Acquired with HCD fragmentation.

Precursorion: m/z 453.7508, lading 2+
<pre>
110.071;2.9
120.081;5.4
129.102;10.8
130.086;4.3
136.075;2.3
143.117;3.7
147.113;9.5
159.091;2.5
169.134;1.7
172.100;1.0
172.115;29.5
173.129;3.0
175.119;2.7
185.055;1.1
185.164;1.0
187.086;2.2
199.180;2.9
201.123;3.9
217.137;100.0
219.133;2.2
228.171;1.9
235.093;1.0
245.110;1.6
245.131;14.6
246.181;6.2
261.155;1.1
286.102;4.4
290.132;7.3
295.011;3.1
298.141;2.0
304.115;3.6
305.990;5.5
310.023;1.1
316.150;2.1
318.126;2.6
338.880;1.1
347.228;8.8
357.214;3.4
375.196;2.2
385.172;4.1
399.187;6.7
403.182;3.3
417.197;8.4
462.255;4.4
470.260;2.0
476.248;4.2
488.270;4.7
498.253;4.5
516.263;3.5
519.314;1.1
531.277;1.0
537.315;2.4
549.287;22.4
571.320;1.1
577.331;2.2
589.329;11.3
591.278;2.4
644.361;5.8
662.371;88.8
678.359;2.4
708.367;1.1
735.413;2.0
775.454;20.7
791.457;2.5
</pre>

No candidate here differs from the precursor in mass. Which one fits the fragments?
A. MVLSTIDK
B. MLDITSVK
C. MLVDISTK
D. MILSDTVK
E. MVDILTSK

Answer: D
Matching the b and y ions to the spectrum gives 2 for A, 5 for B, 4 for C, 8 for D and 2 for E.

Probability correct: 99%
Peak identities:
m/z 129.102: y1-H2O
m/z 130.086: y1-NH3
m/z 147.113: y1
m/z 173.129: LS-CO internal
m/z 201.123: LS internal
m/z 217.137: a2
m/z 228.171: y2-H2O
m/z 245.131: b2
m/z 246.181: y2
m/z 286.102: SDT-H2O internal
m/z 298.141: LSD-H2O internal
m/z 304.115: SDT internal
m/z 316.150: LSD internal
m/z 347.228: y3
m/z 403.182: SDTV internal
m/z 417.197: LSDT internal
m/z 462.255: y4
m/z 531.277: y5-H2O
m/z 549.287: y5
m/z 644.361: y6-H2O
m/z 662.371: y6
m/z 775.454: y7